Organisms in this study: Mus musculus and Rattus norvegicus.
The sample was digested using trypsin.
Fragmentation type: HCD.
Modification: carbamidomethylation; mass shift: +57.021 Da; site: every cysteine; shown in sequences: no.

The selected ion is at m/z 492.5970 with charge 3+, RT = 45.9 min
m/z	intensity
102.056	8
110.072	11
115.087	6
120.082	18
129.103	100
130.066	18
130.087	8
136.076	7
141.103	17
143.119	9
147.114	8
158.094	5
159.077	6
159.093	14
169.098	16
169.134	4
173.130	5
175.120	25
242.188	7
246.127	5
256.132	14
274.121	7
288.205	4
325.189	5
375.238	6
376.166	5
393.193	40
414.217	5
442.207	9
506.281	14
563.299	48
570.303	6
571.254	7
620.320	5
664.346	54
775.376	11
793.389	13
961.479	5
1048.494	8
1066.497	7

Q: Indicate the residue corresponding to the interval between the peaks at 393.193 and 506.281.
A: The match is leucine or isoleucine (L/I): gap 113.088, residue mass 113.084.

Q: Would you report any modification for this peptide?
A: Negative.

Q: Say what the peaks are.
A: [(175.120, "y1 +R"), (393.193, "y3 +SM"), (506.281, "y4 +I"), (563.299, "y5 +G"), (664.346, "y6 +T"), (793.389, "y7 +E"), (1066.497, "y9 +SW"), (242.188, "b2 +IK"), (158.094, "y1-NH3"), (376.166, "y3-NH3"), (775.376, "y7-H2O"), (1048.494, "y9-H2O"), (141.103, "internal PA-CO"), (159.077, "internal AS"), (169.098, "internal PA"), (246.127, "internal SW-CO"), (256.132, "internal PAS"), (274.121, "internal SW"), (442.207, "internal PASW"), (571.254, "internal PASWE"), (102.056, "E immonium"), (159.093, "W immonium")]

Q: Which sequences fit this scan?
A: IKPASWETGISMR
Assignment confidence: 98%

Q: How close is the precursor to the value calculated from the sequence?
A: Compared with the calculated m/z (492.5940), the error amounts to +6.0 ppm.

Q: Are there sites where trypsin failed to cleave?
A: No site was missed.

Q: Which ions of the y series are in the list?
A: y1, y3, y4, y5, y6, y7 and y9.

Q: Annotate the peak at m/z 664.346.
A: The signal at m/z 664.346 corresponds to y6, namely the last 6 residues (TGISMR), charge 1+.